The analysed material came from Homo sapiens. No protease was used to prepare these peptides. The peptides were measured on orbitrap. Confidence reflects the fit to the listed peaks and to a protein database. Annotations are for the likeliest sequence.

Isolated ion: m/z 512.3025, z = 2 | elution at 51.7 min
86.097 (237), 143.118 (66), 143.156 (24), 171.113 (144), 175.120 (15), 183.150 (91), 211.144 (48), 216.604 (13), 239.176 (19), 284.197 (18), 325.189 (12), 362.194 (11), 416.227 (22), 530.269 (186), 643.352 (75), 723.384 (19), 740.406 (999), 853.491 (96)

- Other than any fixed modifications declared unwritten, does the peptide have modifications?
  The answer is no.

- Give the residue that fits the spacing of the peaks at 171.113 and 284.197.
  The separation is 113.084, consistent with leucine or isoleucine (L/I) at residue mass 113.084.

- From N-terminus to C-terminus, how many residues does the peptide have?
  It contains 10 residues.

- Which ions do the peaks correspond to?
  - immonium L/I, 86.097
- a2, 143.118
- b2, 171.113
- y1, 175.120
- int IP-CO, 183.150
- int IP, 211.144
- b3, 284.197
- int PIN, 325.189
- y7-NH3(2+), 362.194
- y4, 416.227
- y5, 530.269
- y6, 643.352
- y7-NH3, 723.384
- y7, 740.406
- y8, 853.491

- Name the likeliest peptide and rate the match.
  AVIPINGSPR
Certainty: 99%
Could also be: none found

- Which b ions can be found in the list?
  b2 and b3.

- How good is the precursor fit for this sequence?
  The m/z calculates to 512.3009, so the error is +3.1 ppm.

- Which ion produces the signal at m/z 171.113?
  The annotation at m/z 171.113 is b2, which stands for the first 2 residues (AV), charge 1+.